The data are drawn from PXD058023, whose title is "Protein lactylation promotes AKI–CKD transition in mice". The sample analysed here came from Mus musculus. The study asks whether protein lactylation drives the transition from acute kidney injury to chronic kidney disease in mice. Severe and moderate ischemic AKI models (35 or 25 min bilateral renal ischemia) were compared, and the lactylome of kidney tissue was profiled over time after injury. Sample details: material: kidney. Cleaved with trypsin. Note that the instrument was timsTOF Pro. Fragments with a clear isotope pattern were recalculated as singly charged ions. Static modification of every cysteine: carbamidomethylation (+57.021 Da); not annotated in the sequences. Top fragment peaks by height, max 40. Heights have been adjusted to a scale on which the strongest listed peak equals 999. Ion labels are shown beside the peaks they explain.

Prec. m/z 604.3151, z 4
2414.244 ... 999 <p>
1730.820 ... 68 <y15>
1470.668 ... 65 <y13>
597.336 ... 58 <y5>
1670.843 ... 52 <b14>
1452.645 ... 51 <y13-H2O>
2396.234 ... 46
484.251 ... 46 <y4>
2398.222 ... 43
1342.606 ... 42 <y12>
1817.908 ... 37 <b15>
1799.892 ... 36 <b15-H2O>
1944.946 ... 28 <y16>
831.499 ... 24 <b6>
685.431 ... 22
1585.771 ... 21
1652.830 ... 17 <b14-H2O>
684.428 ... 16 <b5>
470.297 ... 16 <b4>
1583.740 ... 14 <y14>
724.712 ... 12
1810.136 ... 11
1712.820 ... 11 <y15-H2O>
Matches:
  KDIIK[+86.0368]FLQDHGSDSFLAEHK (0.40)